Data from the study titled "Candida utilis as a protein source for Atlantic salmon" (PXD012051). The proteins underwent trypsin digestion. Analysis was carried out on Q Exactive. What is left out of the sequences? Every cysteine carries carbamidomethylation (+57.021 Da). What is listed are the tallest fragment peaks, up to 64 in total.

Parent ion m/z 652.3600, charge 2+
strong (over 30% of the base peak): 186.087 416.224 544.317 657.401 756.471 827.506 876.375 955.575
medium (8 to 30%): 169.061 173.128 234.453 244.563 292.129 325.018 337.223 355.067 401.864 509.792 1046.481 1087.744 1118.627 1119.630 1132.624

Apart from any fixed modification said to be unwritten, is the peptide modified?
Nope.

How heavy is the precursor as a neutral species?
1302.705 Da [(m/z − 1.00728) × 2].

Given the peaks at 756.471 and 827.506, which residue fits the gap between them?
A difference of 71.035 is observed; it matches alanine (A), residue mass 71.037.

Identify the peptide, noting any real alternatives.
GQYQAVLKPGSR
Reliability: 99%

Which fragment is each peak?
169.061	b2-17
186.087	b2
292.129	internal QY
416.224	y4
544.317	y5
657.401	y6
756.471	y7
827.506	y8
955.575	y9
1118.627	y10
1119.630	y10 13C